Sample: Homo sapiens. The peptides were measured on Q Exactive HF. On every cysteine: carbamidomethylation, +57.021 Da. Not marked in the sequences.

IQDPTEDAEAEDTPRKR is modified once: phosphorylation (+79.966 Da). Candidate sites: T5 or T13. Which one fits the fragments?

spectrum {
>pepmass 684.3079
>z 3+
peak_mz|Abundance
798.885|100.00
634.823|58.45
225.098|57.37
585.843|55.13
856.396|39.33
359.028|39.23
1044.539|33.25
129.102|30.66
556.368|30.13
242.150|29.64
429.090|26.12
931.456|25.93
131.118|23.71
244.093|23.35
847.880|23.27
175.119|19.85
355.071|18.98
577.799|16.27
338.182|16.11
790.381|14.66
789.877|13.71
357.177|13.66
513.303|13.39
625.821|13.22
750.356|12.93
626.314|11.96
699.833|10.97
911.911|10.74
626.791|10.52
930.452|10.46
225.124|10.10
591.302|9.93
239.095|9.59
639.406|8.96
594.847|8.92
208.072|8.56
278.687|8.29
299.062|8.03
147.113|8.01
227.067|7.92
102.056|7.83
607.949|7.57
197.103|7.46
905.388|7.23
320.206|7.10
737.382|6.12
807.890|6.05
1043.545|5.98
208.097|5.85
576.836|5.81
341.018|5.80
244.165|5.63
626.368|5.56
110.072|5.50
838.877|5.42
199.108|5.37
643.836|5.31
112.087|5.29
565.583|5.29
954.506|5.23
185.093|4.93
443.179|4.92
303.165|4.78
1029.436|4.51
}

The assignment to T13 agrees with y10++ at 626.791 and y5 at 737.382, while the assignment to T5 does not. T13 is the site: IQDPTEDAEAEDT(+79.97)PRKR.

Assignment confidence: confident, 99%
Assigned peaks: [(798.89, "y14-H3PO4++"), (856.40, "y15-H3PO4++"), (556.37, "y4"), (242.15, "b2"), (847.88, "y14++"), (175.12, "y1"), (577.80, "y10-H3PO4++"), (357.18, "b3"), (750.36, "y13-H3PO4++"), (699.83, "y12-H3PO4++"), (626.79, "y10++"), (225.12, "b2-NH3"), (639.41, "y5-H3PO4"), (278.69, "y4++"), (102.06, "imm E"), (905.39, "y15++"), (320.21, "y5-H3PO4++"), (737.38, "y5"), (112.09, "imm R-NH3"), (565.58, "y14+++"), (954.51, "y8-H3PO4"), (443.18, "internal DPTE")]